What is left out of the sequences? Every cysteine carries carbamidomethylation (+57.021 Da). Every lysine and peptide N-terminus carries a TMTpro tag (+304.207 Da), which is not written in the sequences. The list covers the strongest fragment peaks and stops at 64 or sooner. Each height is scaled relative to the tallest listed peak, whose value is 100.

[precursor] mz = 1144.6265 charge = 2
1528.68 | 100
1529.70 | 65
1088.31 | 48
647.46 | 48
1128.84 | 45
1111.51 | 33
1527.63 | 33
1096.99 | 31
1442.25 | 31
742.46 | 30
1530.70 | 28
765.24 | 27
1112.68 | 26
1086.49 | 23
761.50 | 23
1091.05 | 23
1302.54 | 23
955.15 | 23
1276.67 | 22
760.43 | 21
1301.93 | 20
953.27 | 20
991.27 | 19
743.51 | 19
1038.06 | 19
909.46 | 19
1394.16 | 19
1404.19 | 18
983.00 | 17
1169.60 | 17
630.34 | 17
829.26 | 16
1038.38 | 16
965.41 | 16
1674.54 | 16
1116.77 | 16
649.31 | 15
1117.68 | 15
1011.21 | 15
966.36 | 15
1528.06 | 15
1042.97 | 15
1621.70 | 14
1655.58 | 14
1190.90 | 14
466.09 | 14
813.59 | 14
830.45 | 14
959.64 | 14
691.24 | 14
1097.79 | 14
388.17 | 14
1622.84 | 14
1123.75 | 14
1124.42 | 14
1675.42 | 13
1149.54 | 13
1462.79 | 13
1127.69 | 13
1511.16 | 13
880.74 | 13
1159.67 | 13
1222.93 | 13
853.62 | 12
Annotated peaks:
- 829.26: y4
- 1086.49: y6 +QE
- 1527.63: y10
- 647.46: b3 +QIT
- 760.43: b4 +I
- 1621.70: b11
- 649.31: y3-NH3
- 630.34: b3-NH3
- 742.46: b4-H2O
- 1622.84: b11 isotope
Best hit: QITIPSQEQEYSQK via the M+1 peak
Posterior probability: 15%
Other candidates: VLSGVPALTQTRAGSHSM(ox)R [10%]

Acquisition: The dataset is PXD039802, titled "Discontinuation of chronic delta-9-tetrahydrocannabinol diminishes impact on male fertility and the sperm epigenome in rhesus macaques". Sample source (organism): Macaca mulatta. Recorded for this sample: run type: fraction series; material: seminal fluid; mixed conditions: pre-THC, moderate THC, heavy THC and post-discontinuation samples plus pooled reference. Enzyme: trypsin. Acquisition was done on Orbitrap Fusion. Expect fragment mass errors of up to 0.5 m/z.